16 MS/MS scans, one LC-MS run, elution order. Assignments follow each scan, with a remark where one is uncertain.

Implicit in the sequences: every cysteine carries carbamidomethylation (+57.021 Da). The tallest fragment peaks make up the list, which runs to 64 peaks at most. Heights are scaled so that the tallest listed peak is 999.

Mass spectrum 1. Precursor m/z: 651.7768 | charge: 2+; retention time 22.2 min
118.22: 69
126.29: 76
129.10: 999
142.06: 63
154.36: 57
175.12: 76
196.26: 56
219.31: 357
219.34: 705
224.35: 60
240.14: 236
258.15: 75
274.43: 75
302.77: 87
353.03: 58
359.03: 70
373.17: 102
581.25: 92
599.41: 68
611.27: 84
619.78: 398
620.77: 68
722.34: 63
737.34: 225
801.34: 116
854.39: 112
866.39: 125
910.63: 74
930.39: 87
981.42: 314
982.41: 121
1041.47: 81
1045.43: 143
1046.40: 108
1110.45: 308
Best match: KEDEGVYM[Oxidation]CR (strong, 90%)
Mods: oxidation on M8 | Calculated monoisotopic mass: 1301.5380 Da | Cleavages seen: 4 of 9 | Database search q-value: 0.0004 | Measured neutral mass: 1301.539 Da
Interpreted peaks:
- 175.12: y(1)
- 240.14: b(2)-H2O
- 258.15: b(2)
- 373.17: b(3)
- 581.25: y(4)-CH4SO
- 619.78: prec-CH4SO++
- 737.34: y(6)-CH4SO
- 801.34: y(6)
- 866.39: y(7)-CH4SO
- 930.39: y(7)
- 981.42: y(8)-CH4SO
- 1110.45: y(9)-CH4SO

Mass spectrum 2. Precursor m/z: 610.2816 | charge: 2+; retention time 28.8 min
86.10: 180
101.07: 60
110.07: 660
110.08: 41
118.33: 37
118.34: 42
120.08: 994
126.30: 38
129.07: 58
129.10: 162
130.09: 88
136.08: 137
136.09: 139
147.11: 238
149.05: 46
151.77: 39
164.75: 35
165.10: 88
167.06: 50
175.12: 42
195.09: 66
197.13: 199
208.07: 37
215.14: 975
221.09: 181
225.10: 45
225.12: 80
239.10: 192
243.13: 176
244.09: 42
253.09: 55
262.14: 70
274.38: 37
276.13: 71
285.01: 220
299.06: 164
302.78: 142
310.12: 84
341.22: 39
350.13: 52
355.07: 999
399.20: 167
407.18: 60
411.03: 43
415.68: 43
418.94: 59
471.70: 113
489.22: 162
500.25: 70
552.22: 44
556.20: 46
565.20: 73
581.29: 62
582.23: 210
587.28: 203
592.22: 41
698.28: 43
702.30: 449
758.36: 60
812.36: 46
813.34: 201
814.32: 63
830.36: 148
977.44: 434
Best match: EIFQDSTHDK (very strong, 99%)
Mods: none | Calculated monoisotopic mass: 1218.5517 Da | Cleavages seen: 8 of 9 | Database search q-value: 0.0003 | Measured neutral mass: 1218.549 Da
Interpreted peaks:
- 86.10: Imm-L/I
- 101.07: Imm-Q
- 110.07: Imm-H
- 120.08: Imm-F
- 129.10: y(1)-H2O
- 130.09: y(1)-NH3
- 147.11: y(1)
- 215.14: a(2)
- 225.10: int HD-CO
- 225.12: b(2)-H2O
- 243.13: b(2)
- 244.09: int QD
- 253.09: int HD
- 262.14: y(2)
- 276.13: int FQ
- 399.20: y(3)
- 407.18: y(7)-NH3++
- 489.22: y(8)++
- 500.25: y(4)
- 587.28: y(5)
- 702.30: y(6)
- 812.36: y(7)-H2O
- 813.34: y(7)-NH3
- 830.36: y(7)
- 977.44: y(8)

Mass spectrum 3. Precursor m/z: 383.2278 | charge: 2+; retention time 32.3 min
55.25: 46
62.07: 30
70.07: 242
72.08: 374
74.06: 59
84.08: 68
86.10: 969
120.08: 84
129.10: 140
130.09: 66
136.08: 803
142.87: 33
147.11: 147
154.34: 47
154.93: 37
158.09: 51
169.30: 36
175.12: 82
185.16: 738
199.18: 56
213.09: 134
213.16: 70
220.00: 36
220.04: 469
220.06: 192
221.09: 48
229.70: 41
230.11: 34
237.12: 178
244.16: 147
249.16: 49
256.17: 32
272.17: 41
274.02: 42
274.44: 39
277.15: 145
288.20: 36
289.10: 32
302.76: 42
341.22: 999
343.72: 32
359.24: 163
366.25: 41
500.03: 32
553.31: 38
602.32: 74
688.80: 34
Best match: LVPDPPK (strong, 90%)
Mods: none | Calculated monoisotopic mass: 764.4432 Da | Cleavages seen: 4 of 6 | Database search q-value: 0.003 | Measured neutral mass: 764.441 Da
Interpreted peaks:
- 70.07: Imm-P
- 72.08: Imm-V
- 84.08: Imm-K-NH3
- 86.10: Imm-L/I
- 129.10: y(1)-H2O
- 130.09: y(1)-NH3
- 147.11: y(1)
- 185.16: a(2)
- 213.09: int PD
- 213.16: b(2)
- 244.16: y(2)
- 277.15: y(5)++
- 341.22: y(3)

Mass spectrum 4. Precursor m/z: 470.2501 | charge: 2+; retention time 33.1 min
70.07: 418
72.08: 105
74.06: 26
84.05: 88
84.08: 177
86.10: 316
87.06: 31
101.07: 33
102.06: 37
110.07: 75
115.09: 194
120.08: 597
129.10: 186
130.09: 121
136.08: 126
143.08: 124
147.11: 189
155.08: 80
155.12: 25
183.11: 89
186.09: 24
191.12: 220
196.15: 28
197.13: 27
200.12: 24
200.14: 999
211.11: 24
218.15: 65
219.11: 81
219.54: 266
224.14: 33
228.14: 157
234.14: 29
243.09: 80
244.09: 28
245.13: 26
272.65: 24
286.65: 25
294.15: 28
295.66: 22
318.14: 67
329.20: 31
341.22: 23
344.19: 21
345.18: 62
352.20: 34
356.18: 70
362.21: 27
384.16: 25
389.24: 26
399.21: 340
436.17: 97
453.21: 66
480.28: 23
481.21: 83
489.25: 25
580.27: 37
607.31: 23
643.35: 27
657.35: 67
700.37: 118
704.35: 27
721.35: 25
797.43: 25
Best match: AAPGYYVAK (very strong, 99%)
Mods: none | Calculated monoisotopic mass: 938.4862 Da | Cleavages seen: 6 of 8 | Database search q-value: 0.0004 | Measured neutral mass: 938.486 Da
Interpreted peaks:
- 70.07: Imm-P
- 72.08: Imm-V
- 84.08: Imm-K-NH3
- 115.09: a(2)
- 129.10: y(1)-H2O
- 130.09: y(1)-NH3
- 136.08: Imm-Y
- 143.08: b(2)
- 147.11: y(1)
- 200.14: y(2)-H2O
- 218.15: y(2)
- 318.14: int PGY
- 384.16: int GYY
- 399.21: y(7)++
- 480.28: y(4)
- 481.21: int PGYY
- 643.35: y(5)
- 700.37: y(6)
- 797.43: y(7)

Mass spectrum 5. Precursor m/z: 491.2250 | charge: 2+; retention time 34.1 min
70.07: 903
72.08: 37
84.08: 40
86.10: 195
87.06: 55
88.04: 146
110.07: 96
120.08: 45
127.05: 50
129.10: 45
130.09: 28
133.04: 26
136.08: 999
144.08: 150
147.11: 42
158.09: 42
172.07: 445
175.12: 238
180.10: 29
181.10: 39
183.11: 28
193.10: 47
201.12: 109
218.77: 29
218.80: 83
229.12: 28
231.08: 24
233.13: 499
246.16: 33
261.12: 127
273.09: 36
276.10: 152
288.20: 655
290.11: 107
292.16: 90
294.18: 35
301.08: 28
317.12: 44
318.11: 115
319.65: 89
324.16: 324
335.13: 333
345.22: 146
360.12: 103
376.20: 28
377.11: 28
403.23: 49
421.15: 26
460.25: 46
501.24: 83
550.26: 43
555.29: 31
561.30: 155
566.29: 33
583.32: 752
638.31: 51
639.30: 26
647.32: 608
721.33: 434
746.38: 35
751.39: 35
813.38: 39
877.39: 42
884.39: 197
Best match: NGYPM[Oxidation]DIR (very strong, 99%)
Mods: oxidation on M5 | Calculated monoisotopic mass: 980.4386 Da | Cleavages seen: 6 of 7 | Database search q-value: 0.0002 | Measured neutral mass: 980.435 Da
Interpreted peaks:
- 70.07: Imm-P
- 86.10: Imm-L/I
- 87.06: a(1)
- 88.04: Imm-D
- 136.08: Imm-Y
- 144.08: a(2)
- 158.09: y(1)-NH3
- 172.07: b(2)
- 175.12: y(1)
- 233.13: int YP-CO
- 261.12: int YP
- 288.20: y(2)
- 292.16: y(5)-CH4SO++
- 317.12: b(3)-H2O
- 318.11: b(3)-NH3
- 324.16: y(5)++
- 335.13: b(3)
- 360.12: int PM[Oxidation]D
- 403.23: y(3)
- 550.26: y(4)
- 583.32: y(5)-CH4SO
- 647.32: y(5)
- 746.38: y(6)-CH4SO

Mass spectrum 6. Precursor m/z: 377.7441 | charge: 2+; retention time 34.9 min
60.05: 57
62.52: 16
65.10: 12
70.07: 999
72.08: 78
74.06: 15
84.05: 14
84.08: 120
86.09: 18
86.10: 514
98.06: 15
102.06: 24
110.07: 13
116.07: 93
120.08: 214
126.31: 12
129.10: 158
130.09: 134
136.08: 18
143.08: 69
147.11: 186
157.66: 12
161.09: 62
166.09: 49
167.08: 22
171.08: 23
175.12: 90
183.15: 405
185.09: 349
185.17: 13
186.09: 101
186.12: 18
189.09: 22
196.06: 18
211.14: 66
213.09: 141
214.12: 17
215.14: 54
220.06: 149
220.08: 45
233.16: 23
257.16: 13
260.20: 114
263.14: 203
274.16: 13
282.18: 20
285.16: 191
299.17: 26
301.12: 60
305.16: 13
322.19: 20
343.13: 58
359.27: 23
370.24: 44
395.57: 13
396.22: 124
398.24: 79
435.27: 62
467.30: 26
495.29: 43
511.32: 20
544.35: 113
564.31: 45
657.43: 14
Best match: PIANVIK (moderate, 80%); alternatively something else (very weak, 20%)
Measured neutral mass: 753.474 Da
Interpreted peaks:
- 70.07: Imm-P
- 72.08: Imm-V
- 84.08: Imm-K-NH3
- 86.10: Imm-L/I
- 129.10: y(1)-H2O
- 130.09: y(1)-NH3
- 147.11: y(1)
- 183.15: a(2)
- 186.09: int AN
- 186.12: int NV-CO
- 211.14: b(2)
- 214.12: int NV
- 260.20: y(2)
- 282.18: b(3)
- 285.16: int ANV
- 299.17: int IAN
- 359.27: y(3)
- 396.22: b(4)
- 398.24: int IANV
- 467.30: a(5)
- 495.29: b(5)
- 544.35: y(5)
- 657.43: y(6)

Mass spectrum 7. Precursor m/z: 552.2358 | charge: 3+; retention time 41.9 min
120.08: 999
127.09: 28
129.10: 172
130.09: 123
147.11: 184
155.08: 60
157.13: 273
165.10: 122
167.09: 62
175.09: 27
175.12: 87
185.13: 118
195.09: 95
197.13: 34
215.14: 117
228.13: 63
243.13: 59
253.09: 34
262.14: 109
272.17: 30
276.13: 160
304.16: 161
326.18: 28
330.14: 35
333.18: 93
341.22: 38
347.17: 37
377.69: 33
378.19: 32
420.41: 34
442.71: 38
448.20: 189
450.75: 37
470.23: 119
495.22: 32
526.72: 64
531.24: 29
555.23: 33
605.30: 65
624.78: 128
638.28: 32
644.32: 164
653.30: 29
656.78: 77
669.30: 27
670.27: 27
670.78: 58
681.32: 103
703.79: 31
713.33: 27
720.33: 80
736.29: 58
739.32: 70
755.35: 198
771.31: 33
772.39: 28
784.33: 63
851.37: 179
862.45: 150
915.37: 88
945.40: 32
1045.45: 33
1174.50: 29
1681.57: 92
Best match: IAMTEGHMDSYM[Oxidation]PR (strong, 90%)
Mods: oxidation on M12 | Calculated monoisotopic mass: 1653.6949 Da | Cleavages seen: 10 of 13 | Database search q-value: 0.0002 | Measured neutral mass: 1653.686 Da
Interpreted peaks:
- 157.13: a(2)
- 175.12: y(1)
- 185.13: b(2)
- 272.17: y(2)
- 526.72: y(8)++
- 555.23: y(9)++
- 605.30: y(5)-CH4SO
- 638.28: y(11)-CH4SO++
- 669.30: y(5)
- 670.27: y(11)++
- 720.33: y(6)-CH4SO
- 739.32: y(13)-CH4SO++
- 771.31: y(13)++
- 784.33: y(6)
- 851.37: y(7)-CH4SO
- 915.37: y(7)
- 1045.45: y(9)-CH4SO

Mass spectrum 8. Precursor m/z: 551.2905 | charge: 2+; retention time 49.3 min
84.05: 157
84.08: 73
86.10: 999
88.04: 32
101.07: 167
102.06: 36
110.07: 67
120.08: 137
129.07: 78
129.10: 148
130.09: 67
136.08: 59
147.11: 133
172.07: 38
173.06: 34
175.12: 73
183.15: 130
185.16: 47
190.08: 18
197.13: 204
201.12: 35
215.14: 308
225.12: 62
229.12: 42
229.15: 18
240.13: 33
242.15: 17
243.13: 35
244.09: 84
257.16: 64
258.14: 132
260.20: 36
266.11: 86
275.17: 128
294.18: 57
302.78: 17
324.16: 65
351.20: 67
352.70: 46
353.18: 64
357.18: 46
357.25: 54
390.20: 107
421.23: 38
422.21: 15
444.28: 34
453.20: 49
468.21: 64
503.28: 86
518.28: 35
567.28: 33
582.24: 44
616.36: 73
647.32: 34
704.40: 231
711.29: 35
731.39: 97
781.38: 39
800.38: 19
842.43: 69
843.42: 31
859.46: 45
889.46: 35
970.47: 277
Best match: EIQDLLDQK (very strong, 99%)
Mods: none | Calculated monoisotopic mass: 1100.5714 Da | Cleavages seen: 7 of 8 | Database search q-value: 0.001 | Measured neutral mass: 1100.566 Da
Interpreted peaks:
- 84.05: Imm-E-H2O
- 84.08: Imm-K-NH3
- 86.10: Imm-L/I
- 88.04: Imm-D
- 101.07: Imm-Q
- 102.06: a(1)
- 129.10: y(1)-H2O
- 130.09: y(1)-NH3
- 147.11: y(1)
- 201.12: int DL-CO
- 215.14: a(2)
- 225.12: b(2)-H2O
- 229.12: int DL
- 242.15: int IQ
- 243.13: b(2)
- 244.09: int QD
- 257.16: y(2)-H2O
- 258.14: y(2)-NH3
- 275.17: y(2)
- 353.18: b(3)-H2O
- 357.18: int IQD
- 390.20: y(3)
- 421.23: y(7)-H2O++
- 468.21: b(4)-H2O
- 503.28: y(4)
- 616.36: y(5)
- 731.39: y(6)
- 859.46: y(7)

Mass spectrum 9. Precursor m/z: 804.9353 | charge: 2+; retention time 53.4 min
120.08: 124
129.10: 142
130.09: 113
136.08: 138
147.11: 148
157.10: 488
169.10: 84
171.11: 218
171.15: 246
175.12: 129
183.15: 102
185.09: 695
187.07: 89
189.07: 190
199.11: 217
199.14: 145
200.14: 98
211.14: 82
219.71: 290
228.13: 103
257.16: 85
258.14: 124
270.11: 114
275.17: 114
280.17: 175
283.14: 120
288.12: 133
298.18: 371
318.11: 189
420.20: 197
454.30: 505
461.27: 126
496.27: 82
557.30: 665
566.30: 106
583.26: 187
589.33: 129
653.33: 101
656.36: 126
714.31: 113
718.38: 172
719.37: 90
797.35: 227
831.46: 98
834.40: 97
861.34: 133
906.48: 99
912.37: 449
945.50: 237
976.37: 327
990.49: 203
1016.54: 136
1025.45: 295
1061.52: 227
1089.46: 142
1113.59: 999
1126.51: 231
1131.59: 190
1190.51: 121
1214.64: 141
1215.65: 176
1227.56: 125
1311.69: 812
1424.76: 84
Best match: SPLPTPANLEQSVQK (very strong, 99%)
Mods: none | Calculated monoisotopic mass: 1607.8519 Da | Cleavages seen: 12 of 14 | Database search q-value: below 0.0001 | Measured neutral mass: 1607.856 Da
Interpreted peaks:
- 129.10: y(1)-H2O
- 130.09: y(1)-NH3
- 147.11: y(1)
- 157.10: a(2)
- 169.10: int PA
- 171.11: int PT-CO
- 183.15: int PL-CO
- 185.09: b(2)
- 199.11: int PT
- 200.14: int NL-CO
- 211.14: int PL
- 228.13: int NL
- 257.16: y(2)-H2O
- 258.14: y(2)-NH3
- 275.17: y(2)
- 280.17: b(3)-H2O
- 283.14: int PAN
- 298.18: b(3)
- 461.27: y(4)
- 496.27: b(5)
- 557.30: y(10)++
- 589.33: y(5)
- 653.33: int PANLEQ
- 656.36: y(12)++
- 718.38: y(6)
- 831.46: y(7)
- 945.50: y(8)
- 1016.54: y(9)
- 1113.59: y(10)
- 1214.64: y(11)
- 1215.65: y(11) iso1
- 1311.69: y(12)
- 1424.76: y(13)
Probable second peptide in the scan: MGETTIDM[Oxidation]MYGGMR (2+), giving y(1) 175.12, b(2) 189.07, b(3) 318.11, y(4) 420.20, y(7) 861.34, y(8) 976.37, y(9) 1089.46, y(10) 1190.51

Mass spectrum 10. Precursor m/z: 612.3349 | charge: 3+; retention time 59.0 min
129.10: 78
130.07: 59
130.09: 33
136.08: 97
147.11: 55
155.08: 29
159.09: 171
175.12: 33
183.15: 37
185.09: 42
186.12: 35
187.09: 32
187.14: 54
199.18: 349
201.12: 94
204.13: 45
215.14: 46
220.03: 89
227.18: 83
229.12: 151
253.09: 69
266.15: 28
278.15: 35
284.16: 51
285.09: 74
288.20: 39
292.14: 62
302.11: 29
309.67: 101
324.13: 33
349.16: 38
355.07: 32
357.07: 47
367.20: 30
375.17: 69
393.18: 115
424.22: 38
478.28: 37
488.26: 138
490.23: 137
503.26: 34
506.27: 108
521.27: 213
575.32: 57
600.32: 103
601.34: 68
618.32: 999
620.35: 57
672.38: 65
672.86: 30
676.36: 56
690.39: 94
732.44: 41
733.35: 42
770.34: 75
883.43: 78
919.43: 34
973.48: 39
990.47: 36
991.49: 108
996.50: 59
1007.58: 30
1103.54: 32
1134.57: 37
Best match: LLPGHTIIAWDPPGYGK (very strong, 99%)
Mods: none | Calculated monoisotopic mass: 1833.9778 Da | Cleavages seen: 11 of 16 | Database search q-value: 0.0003 | Measured neutral mass: 1833.983 Da
Interpreted peaks:
- 129.10: y(1)-H2O
- 130.09: y(1)-NH3
- 136.08: Imm-Y
- 147.11: y(1)
- 155.08: int PG
- 159.09: Imm-W
- 186.12: y(2)-H2O
- 187.14: int TI-CO
- 199.18: a(2)
- 204.13: y(2)
- 215.14: int TI
- 227.18: b(2)
- 292.14: int PGH
- 302.11: int WD
- 309.67: y(6)++
- 367.20: y(3)
- 393.18: int PGHT
- 424.22: y(4)
- 506.27: int PGHTI
- 521.27: y(5)
- 600.32: y(11)-NH3++
- 601.34: b(6)-H2O
- 618.32: y(6)
- 732.44: b(7)
- 733.35: y(7)
- 919.43: y(8)
- 990.47: y(9)
- 1103.54: y(10)

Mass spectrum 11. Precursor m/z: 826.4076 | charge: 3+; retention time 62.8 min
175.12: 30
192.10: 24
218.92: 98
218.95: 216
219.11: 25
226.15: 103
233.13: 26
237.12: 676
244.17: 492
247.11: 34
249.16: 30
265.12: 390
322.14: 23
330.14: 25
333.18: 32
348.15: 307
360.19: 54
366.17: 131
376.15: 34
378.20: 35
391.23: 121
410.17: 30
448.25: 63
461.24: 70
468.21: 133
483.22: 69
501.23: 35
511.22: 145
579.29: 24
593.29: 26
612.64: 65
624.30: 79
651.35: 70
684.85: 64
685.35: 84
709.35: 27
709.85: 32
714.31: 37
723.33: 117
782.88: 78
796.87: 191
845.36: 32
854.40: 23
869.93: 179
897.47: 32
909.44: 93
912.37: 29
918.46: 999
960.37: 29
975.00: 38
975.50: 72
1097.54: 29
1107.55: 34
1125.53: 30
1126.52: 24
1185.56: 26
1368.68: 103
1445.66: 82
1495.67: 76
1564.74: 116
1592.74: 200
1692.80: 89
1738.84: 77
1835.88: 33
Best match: TYTYLPPGTDFRPETSPYFPK (strong, 90%)
Mods: none | Calculated monoisotopic mass: 2476.1951 Da | Cleavages seen: 9 of 20 | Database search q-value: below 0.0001 | Measured neutral mass: 2476.201 Da
Interpreted peaks:
- 226.15: y(2)-H2O
- 237.12: a(2)
- 244.17: y(2)
- 247.11: b(2)-H2O
- 265.12: b(2)
- 348.15: b(3)-H2O
- 360.19: int TYL-H2O
- 366.17: b(3)
- 378.20: int TYL
- 391.23: y(3)
- 468.21: int PPGTD
- 511.22: b(4)-H2O
- 624.30: b(5)-H2O
- 651.35: y(5)
- 684.85: y(11)++
- 685.35: y(11)++ iso1
- 869.93: y(15)++
- 909.44: y(16)-H2O++
- 918.46: y(16)++
- 975.00: y(17)++
- 975.50: y(17)++ iso1
- 1368.68: y(11)
- 1738.84: y(15)
- 1835.88: y(16)

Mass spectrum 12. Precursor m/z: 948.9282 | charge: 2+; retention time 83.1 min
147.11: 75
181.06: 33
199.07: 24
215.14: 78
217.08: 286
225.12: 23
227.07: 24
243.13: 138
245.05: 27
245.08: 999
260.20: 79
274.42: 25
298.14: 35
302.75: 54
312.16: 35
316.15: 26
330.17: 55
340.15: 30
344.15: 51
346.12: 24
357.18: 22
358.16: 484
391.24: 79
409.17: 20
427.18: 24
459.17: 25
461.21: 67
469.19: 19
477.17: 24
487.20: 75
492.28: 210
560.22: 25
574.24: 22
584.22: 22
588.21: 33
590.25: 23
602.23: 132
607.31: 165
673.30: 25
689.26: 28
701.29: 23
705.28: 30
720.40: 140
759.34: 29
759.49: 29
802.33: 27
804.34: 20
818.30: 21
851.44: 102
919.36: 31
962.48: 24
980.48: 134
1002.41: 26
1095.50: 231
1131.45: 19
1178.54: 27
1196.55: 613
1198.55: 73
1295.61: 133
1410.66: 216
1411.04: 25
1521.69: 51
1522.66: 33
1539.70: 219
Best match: DEIEDVTDEMLDTMIK (very strong, 99%)
Mods: none | Calculated monoisotopic mass: 1895.8380 Da | Cleavages seen: 14 of 15 | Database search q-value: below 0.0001 | Measured neutral mass: 1895.842 Da
Interpreted peaks:
- 147.11: y(1)
- 215.14: int EI-CO
- 217.08: a(2)
- 225.12: int EI-H2O
- 227.07: b(2)-H2O
- 243.13: int EI
- 245.08: b(2)
- 260.20: y(2)
- 298.14: int DVT-H2O
- 316.15: int DVT
- 330.17: a(3)
- 340.15: b(3)-H2O
- 344.15: int EDV
- 346.12: int TDE
- 358.16: b(3)
- 391.24: y(3)
- 461.21: int MLDT
- 469.19: b(4)-H2O
- 477.17: int TDEM
- 487.20: b(4)
- 492.28: y(4)
- 574.24: a(5)
- 584.22: b(5)-H2O
- 602.23: b(5)
- 607.31: y(5)
- 701.29: b(6)
- 720.40: y(6)
- 802.33: b(7)
- 851.44: y(7)
- 962.48: y(8)-H2O
- 980.48: y(8)
- 1095.50: y(9)
- 1178.54: y(10)-H2O
- 1196.55: y(10)
- 1295.61: y(11)
- 1410.66: y(12)
- 1521.69: y(13)-H2O
- 1522.66: y(13)-NH3
- 1539.70: y(13)

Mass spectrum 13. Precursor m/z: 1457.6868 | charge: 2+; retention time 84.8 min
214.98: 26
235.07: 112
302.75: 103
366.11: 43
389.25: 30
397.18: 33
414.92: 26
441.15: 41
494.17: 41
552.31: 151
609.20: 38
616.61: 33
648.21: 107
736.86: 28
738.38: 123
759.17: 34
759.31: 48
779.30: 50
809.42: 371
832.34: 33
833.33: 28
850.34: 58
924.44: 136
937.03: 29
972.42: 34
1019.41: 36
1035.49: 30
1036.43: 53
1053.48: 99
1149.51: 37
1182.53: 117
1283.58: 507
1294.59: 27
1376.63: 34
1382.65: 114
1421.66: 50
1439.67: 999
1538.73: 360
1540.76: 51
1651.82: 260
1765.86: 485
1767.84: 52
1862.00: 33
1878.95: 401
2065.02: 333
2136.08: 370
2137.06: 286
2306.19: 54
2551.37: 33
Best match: M[Oxidation]SMQDGIAWLNLVGVTEEDAGEYTLR (strong, 85%); alternatively MSM[Oxidation]QDGIAWLNLVGVTEEDAGEYTLR (very weak, 15%)
The fragments leave the site open.
Mods: oxidation on M1 | Calculated monoisotopic mass: 2913.3525 Da | Cleavages seen: 20 of 25 | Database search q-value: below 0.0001 | Measured neutral mass: 2913.359 Da
Interpreted peaks, taking the likeliest candidate:
- 235.07: b(2)
- 366.11: b(3)
- 389.25: y(3)
- 494.17: b(4)
- 552.31: y(4)
- 609.20: b(5)
- 648.21: b(6)-H2O
- 738.38: y(6)
- 779.30: b(7)
- 809.42: y(7)
- 832.34: b(8)-H2O
- 833.33: b(8)-NH3
- 850.34: b(8)
- 924.44: y(8)
- 972.42: b(9)-CH4SO
- 1019.41: b(9)-NH3
- 1036.43: b(9)
- 1053.48: y(9)
- 1149.51: b(10)
- 1182.53: y(10)
- 1283.58: y(11)
- 1376.63: b(12)
- 1382.65: y(12)
- 1421.66: y(13)-H2O
- 1439.67: y(13)
- 1538.73: y(14)
- 1651.82: y(15)
- 1765.86: y(16)
- 1878.95: y(17)
- 2065.02: y(18)
- 2136.08: y(19)
- 2306.19: y(21)

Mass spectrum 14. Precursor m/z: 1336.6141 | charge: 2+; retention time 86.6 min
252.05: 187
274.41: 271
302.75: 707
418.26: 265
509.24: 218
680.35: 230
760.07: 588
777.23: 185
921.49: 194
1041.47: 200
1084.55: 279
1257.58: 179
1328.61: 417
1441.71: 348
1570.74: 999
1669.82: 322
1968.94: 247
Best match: EIDTNMNGQVELDEYLQMMSAIK (strong, 90%)
Mods: none | Calculated monoisotopic mass: 2671.2179 Da | Cleavages seen: 9 of 22 | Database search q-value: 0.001 | Measured neutral mass: 2671.214 Da
Interpreted peaks:
- 418.26: y(4)
- 680.35: y(6)
- 921.49: y(8)
- 1084.55: y(9)
- 1328.61: y(11)
- 1441.71: y(12)
- 1570.74: y(13)
- 1669.82: y(14)
- 1968.94: y(17)

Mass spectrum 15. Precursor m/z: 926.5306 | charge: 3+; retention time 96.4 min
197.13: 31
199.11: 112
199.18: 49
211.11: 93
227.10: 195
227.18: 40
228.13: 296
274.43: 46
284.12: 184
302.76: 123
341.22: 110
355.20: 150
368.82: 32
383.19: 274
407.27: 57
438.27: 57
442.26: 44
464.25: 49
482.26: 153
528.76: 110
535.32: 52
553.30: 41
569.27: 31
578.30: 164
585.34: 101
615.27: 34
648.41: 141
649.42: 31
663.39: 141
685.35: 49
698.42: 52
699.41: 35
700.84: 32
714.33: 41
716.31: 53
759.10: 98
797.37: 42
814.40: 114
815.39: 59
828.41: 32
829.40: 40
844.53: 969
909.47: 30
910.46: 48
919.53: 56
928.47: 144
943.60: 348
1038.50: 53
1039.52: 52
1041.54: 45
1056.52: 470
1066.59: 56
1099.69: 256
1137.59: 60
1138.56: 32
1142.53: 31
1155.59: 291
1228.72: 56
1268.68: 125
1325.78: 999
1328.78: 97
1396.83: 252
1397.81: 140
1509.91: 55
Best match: VQLTAGDELEVLIAPEGVVPVLQFLK (very strong, 99%)
Mods: none | Calculated monoisotopic mass: 2776.5626 Da | Cleavages seen: 17 of 25 | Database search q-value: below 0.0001 | Measured neutral mass: 2776.570 Da
Interpreted peaks:
- 197.13: int VP
- 199.11: int PE-CO
- 199.18: int LI-CO
- 211.11: b(2)-NH3
- 227.10: int PE
- 227.18: int LI
- 228.13: b(2)
- 284.12: int PEG
- 341.22: b(3)
- 383.19: int PEGV
- 407.27: y(3)
- 438.27: int PVLQ
- 442.26: b(4)
- 482.26: int PEGVV
- 535.32: y(4)
- 553.30: b(6)-NH3
- 648.41: y(5)
- 663.39: y(12)++
- 685.35: b(7)
- 698.42: int PVLQFL
- 797.37: b(8)-NH3
- 814.40: b(8)
- 844.53: y(7)
- 909.47: b(9)-H2O
- 910.46: b(9)-NH3
- 943.60: y(8)
- 1056.52: b(10)
- 1099.69: y(10)
- 1137.59: b(11)-H2O
- 1138.56: b(11)-NH3
- 1155.59: b(11)
- 1228.72: y(11)
- 1268.68: b(12)
- 1325.78: y(12)
- 1396.83: y(13)
- 1509.91: y(14)

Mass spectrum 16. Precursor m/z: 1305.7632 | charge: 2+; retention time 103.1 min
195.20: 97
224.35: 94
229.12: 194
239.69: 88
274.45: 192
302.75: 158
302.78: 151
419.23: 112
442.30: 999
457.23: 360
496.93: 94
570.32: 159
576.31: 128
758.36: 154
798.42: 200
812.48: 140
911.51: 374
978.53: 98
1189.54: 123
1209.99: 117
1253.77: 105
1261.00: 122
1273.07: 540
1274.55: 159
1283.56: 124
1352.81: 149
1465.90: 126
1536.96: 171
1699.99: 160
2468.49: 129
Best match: EVLDILDLYALVYTHLLAIPVVK (strong, 90%)
Mods: none | Calculated monoisotopic mass: 2609.5084 Da | Cleavages seen: 10 of 22 | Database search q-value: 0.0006 | Measured neutral mass: 2609.512 Da
Interpreted peaks:
- 229.12: b(2)
- 442.30: y(4)
- 457.23: b(4)
- 570.32: b(5)
- 798.42: b(7)
- 911.51: b(8)
- 1253.77: y(11)
- 1352.81: y(12)
- 1465.90: y(13)
- 1536.96: y(14)
- 1699.99: y(15)

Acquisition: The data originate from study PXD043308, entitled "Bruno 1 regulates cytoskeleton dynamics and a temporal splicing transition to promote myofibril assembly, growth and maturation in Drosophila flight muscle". The sample was sourced from Drosophila melanogaster. Sample details: material: flight muscle. The digest was prepared with trypsin. Acquisition details: instrument Q Exactive HF, fragmentation HCD.